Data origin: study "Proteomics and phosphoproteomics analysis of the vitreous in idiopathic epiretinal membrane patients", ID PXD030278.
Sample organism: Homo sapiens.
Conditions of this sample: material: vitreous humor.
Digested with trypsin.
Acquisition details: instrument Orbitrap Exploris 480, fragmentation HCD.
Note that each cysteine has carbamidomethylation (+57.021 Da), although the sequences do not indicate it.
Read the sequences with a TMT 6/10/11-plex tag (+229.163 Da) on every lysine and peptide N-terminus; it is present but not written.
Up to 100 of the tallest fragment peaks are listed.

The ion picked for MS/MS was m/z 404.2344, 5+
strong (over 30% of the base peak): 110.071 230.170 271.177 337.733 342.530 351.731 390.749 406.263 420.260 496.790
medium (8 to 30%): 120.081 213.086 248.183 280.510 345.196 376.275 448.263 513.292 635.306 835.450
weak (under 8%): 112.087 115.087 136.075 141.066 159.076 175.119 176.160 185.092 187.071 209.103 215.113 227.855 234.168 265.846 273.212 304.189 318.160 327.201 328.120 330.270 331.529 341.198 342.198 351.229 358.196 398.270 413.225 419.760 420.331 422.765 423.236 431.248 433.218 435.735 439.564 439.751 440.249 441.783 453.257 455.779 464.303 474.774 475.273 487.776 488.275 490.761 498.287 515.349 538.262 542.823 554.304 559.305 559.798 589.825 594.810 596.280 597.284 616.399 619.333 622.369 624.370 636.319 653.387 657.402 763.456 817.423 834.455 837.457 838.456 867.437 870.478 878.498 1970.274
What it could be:
1. DKHADPDFTRK (prob. 0.99)
Modified residues: only the fixed ones | Formula: C81[13C]12H148N21[15N]3O25 | Calculated mass: 2016.1361 Da | Precursor error: -0.2 ppm | Matched intensity: 67% | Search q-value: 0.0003 | Species: Homo sapiens | Neutral mass: 2016.136 Da | Stretches of unproven order: F8-R10
Fragment annotation: 110.071 [immonium H], 112.087 [immonium R-NH3], 120.081 [immonium F], 159.076 [int(AD-CO)], 185.092 [int(DP-CO)], 187.071 [int(AD)], 209.103 [int(HA)], 213.086 [int(DP)], 230.170 [tag ion], 280.510 [b3^3], 304.189 [b4^3], 331.529 [y6^3], 342.530 [b5^3], 345.196 [b1], 351.731 [b2^2], 376.275 [y1], 390.749 [y4^2], 413.225 [b7^3], 420.260 [b3^2], 439.751 [y5-NH3^2], 448.263 [y5^2], 455.779 [b4^2], 488.275 [y6-NH3^2], 496.790 [y6^2], 513.292 [b5^2], 515.349 [y2-NH3], 554.304 [y7^2], 589.825 [y8^2], 616.399 [y3-NH3], 619.333 [b7^2], 878.498 [y5-NH3]